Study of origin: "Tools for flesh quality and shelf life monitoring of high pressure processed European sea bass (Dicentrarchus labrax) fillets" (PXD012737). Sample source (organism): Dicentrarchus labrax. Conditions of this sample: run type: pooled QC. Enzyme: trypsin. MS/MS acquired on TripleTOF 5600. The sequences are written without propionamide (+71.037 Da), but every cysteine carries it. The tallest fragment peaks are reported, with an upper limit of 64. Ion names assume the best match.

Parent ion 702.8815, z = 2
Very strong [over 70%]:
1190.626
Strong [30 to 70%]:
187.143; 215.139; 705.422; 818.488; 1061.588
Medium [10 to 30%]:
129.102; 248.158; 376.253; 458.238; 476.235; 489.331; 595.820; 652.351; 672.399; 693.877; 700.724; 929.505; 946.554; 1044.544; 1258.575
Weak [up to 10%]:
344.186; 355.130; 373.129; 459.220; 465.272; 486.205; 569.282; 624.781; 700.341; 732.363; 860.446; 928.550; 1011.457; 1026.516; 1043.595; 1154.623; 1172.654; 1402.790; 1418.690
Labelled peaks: y2+ +TK (248.158), y3+ +K (376.253), y4+ +L (489.331), y6+ +SE (705.422), y7+ +L (818.488), y8+ +Q (946.554), y9+ +D (1061.588), y10+ +E (1190.626), y10++ (595.820), y11++ +L (652.351), b2+ +TL (215.139), b3+ +E (344.186), b6+ +DQL (700.341), y1-H2O+ (129.102), y8-H2O+ (928.550), y8-NH3++ (465.272), y9-NH3+ (1044.544), a2+ (187.143), p-H2O++ (693.877)
Peptide matches: {"TLEDQLSELKTK": "50%", "TLEDQLSEIKTK": "50%"}
The I/L forms fit the peaks equally well.